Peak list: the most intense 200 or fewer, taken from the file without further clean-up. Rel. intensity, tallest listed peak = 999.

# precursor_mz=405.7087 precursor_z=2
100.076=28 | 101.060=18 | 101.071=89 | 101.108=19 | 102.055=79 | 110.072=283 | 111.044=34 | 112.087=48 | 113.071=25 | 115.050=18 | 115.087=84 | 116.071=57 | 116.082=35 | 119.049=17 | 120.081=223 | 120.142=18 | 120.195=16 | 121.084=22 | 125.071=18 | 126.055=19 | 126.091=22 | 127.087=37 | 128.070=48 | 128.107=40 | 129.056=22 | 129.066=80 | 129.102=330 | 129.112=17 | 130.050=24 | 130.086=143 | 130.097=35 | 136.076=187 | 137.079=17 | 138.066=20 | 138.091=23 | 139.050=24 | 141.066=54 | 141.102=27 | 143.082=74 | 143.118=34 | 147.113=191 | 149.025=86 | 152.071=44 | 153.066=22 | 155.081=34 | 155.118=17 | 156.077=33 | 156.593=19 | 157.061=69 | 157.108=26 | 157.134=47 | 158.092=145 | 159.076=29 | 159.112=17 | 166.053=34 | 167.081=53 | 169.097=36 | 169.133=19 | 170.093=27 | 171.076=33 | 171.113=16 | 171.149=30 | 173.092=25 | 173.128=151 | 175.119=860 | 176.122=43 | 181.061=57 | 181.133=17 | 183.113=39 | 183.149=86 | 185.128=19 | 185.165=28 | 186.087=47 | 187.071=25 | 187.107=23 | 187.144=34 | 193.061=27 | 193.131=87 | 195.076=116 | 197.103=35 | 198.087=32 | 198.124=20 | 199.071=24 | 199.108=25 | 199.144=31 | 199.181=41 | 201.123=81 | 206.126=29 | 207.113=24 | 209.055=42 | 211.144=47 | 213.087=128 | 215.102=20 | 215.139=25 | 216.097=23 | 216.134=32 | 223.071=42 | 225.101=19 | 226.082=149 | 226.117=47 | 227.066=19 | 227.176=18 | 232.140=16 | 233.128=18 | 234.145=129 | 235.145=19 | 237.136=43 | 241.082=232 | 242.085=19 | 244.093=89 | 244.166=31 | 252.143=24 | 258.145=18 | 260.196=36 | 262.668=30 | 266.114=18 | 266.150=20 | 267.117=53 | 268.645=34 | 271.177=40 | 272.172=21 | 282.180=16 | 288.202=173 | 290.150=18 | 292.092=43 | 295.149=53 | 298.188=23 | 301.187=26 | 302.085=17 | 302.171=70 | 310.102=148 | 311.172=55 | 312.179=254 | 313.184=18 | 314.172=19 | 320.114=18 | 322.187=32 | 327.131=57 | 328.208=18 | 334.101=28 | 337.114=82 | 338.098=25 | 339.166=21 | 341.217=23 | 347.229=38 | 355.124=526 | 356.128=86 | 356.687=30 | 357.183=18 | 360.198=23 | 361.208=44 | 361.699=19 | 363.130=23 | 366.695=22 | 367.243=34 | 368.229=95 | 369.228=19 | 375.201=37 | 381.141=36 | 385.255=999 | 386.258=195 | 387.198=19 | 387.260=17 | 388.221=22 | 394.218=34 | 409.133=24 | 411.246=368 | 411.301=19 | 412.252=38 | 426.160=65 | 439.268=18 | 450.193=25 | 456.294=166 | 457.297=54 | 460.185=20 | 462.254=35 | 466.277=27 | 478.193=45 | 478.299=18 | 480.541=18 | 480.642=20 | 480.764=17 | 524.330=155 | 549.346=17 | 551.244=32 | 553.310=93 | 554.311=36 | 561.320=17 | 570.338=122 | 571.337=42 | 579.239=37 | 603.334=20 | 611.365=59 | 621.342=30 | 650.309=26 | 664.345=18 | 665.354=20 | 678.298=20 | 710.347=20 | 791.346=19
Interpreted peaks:
175.119,y1
288.202,y2
385.255,y3
456.294,y4
570.338,y5
241.082,b2
355.124,b3
426.160,b4
157.108,y1-H2O
158.092,y1-NH3
271.177,y2-NH3
367.243,y3-H2O
368.229,y3-NH3
439.268,y4-NH3
553.310,y5-NH3
223.071,b2-H2O
337.114,b3-H2O
338.098,b3-NH3
409.133,b4-NH3
213.087,a2
327.131,a3
282.180,int API
101.071,immonium Q
102.055,immonium E
112.087,immonium R-NH3
129.112,immonium R
176.122,y1 iso1
242.085,b2 iso1
356.128,b3 iso1
369.228,y3-NH3 iso1
386.258,y3 iso1
387.260,y3 iso2
457.297,y4 iso1
554.311,y5-NH3 iso1
571.337,y5 iso1
Matches:
1. [-17.0265]-QENAPIR 0.99
Bonds covered: 5 of 6
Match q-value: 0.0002
Neutral mass: 809.403 Da

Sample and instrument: The sample under study is from Drosophila melanogaster. Cleavage enzyme: trypsin. Fragmentation was carried out by HCD, with Q Exactive as the instrument.